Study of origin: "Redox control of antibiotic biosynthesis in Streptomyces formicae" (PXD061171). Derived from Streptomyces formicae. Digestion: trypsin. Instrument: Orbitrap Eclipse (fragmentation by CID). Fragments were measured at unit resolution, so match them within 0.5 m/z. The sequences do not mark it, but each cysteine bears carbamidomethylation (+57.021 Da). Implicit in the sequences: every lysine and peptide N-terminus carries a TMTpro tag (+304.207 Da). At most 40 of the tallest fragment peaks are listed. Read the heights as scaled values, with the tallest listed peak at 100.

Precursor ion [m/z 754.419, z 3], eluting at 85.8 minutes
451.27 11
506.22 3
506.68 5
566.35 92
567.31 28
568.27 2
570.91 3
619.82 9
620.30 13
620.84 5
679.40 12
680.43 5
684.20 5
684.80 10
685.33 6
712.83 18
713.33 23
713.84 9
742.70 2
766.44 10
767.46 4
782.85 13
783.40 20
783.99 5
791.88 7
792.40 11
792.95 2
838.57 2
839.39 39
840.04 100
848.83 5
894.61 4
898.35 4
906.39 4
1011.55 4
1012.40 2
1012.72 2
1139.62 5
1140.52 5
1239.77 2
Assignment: GGQGFFLQVEGASIDK
Confidence: 99%
Theoretical neutral mass: 2260.2349 Da
Peak identities:
451.27 11 y1
506.22 3 ?
506.68 5 ?
566.35 92 y2
567.31 28 y2 13C
568.27 2 ?
570.91 3 ?
619.82 9 ?
620.30 13 b9 2+
620.84 5 ?
679.40 12 y3
680.43 5 y3 13C
684.20 5 ?
684.80 10 b10 2+
685.33 6 ?
712.83 18 ?
713.33 23 b11 2+
713.84 9 ?
742.70 2 ?
766.44 10 y4
767.46 4 y4 13C
782.85 13 b13-H2O 2+
783.40 20 ?
783.99 5 ?
791.88 7 ?
792.40 11 b13 2+
792.95 2 ?
838.57 2 ?
839.39 39 b14-H2O 2+
840.04 100 ?
848.83 5 ?
894.61 4 y6
898.35 4 b6
906.39 4 ?
1011.55 4 b7
1012.40 2 b7 13C
1012.72 2 ?
1139.62 5 b8
1140.52 5 ?
1239.77 2 ?